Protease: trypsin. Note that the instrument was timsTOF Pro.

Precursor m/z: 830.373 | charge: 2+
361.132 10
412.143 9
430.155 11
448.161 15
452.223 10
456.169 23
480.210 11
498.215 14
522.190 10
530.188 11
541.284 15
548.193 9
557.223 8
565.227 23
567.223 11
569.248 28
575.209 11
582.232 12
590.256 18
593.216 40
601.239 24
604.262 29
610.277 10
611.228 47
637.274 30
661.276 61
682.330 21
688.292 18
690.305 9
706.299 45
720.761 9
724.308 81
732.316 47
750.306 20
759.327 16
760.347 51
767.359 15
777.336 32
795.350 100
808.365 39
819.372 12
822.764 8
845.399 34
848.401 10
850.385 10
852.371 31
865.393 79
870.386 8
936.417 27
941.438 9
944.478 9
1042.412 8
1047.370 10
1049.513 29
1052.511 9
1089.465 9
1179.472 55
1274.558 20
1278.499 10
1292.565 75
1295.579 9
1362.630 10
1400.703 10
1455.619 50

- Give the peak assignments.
  808.365 [y(7)], 865.393 [y(8)], 936.417 [y(9)], 1049.513 [y(10)], 361.132 [b(4)], 448.161 [b(5)], 611.228 [b(6)], 724.308 [b(7)], 795.350 [b(8)], 852.371 [b(9)], 1179.472 [b(12)], 1292.565 [b(13)], 1455.619 [b(14)], 430.155 [b(5)-H2O], 593.216 [b(6)-H2O], 706.299 [b(7)-H2O], 777.336 [b(8)-H2O], 1274.558 [b(13)-H2O], 604.262 [int. PDDIY]

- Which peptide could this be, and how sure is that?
  SADSSYLAGPDDIYVS
P(correct): 99%
Runners-up: n/a

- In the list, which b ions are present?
  b4, b5, b6, b7, b8, b9, b12, b13 and b14.

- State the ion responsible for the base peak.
  m/z 795.350 is b(8): the first 8 residues (SADSSYLA), charge 1+.